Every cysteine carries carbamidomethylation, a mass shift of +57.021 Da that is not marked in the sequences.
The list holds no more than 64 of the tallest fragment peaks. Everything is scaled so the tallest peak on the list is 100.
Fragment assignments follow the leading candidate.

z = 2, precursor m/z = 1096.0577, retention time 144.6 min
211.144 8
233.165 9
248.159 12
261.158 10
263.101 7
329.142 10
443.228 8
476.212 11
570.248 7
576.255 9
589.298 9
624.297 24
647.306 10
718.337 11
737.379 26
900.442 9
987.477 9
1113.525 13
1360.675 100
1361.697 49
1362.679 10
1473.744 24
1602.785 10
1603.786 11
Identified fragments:
211.144,IP internal
233.165,FL-CO internal
248.159,y2
261.158,FL internal
263.101,DF internal
329.142,b4
476.212,b5
589.298,b6
624.297,y6
718.337,b7
737.379,y7
900.442,y8
987.477,y9
1360.675,y12
1473.744,y13
1602.785,y14
1603.786,y14 iso1
Possible sequences:
1. AAADFLEIPLYSYLGGFN(deam)TK, probability 95%
Elemental formula: C104H151N21O31; Calculated monoisotopic mass: 2190.0885 Da; Error: +5.6 ppm; Matched intensity: 74%; Cleavages seen: 10 of 19; Protein's organism: Streptococcus mutans; Precursor neutral mass: 2190.101 Da

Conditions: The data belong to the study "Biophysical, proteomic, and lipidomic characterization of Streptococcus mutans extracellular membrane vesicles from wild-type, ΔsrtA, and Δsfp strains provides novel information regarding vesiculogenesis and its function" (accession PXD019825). Sample origin: Streptococcus mutans serotype C. Recorded for this sample: material: cytoplasmic membrane; medium: Terleckyj defined medium; genotype: sfp deletion. Proteins were proteolysed with trypsin. Mass spectrometer: Q Exactive HF.